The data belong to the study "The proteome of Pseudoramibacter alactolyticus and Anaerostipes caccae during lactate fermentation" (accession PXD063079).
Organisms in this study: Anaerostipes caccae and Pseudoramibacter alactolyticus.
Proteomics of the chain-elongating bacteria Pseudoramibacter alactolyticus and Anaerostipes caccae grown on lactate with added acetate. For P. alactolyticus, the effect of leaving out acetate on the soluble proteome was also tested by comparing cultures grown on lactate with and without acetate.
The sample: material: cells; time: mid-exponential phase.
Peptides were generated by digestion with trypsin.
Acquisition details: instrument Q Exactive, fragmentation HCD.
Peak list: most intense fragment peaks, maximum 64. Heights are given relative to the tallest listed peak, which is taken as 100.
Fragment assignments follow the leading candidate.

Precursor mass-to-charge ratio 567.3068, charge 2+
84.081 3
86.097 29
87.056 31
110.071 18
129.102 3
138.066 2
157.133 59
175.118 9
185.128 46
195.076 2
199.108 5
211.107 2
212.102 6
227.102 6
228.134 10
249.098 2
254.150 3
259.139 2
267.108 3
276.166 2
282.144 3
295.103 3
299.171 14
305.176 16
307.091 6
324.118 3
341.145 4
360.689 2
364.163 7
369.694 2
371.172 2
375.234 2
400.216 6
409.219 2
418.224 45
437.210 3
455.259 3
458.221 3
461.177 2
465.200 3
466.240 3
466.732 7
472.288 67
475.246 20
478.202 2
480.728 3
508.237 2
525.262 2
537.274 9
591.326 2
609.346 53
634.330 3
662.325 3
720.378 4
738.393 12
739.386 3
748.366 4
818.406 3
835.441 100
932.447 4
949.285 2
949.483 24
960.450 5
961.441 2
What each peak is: 86.097 (immonium L/I) | 87.056 (immonium N) | 110.071 (immonium H) | 157.133 (a2) | 175.118 (y1) | 185.128 (b2) | 199.108 (internal PE-CO) | 212.102 (internal NP) | 227.102 (internal PE) | 228.134 (internal LN) | 249.098 (internal EH-H2O) | 259.139 (y2-NH3) | 267.108 (internal EH) | 276.166 (y2) | 282.144 (b3-NH3) | 299.171 (b3) | 305.176 (y5 2+) | 341.145 (internal NPE) | 360.689 (y6-H2O 2+) | 364.163 (internal PEH) | 369.694 (y6 2+) | 375.234 (y3) | 409.219 (y7-H2O 2+) | 418.224 (y7 2+) | 455.259 (y4-NH3) | 466.240 (y8-H2O 2+) | 466.732 (y8-NH3 2+) | 472.288 (y4) | 475.246 (y8 2+) | 478.202 (internal NPEH) | 508.237 (b5-NH3) | 525.262 (b5) | 609.346 (y5) | 634.330 (a6) | 662.325 (b6) | 720.378 (y6-H2O) | 738.393 (y6) | 835.441 (y7) | 949.483 (y8)
Likeliest peptide: ALNPEHPVTR (0.99)
PTMs: none; Molecular formula: C49H80N16O15; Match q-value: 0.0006; Protein match: Pyruvate:ferredoxin oxidoreductase (nifJ, E6MEU9); Residues: 212-221; Species: Pseudoramibacter alactolyticus; Measured neutral mass: 1132.599 Da; Stretches of unproven order: A1-L2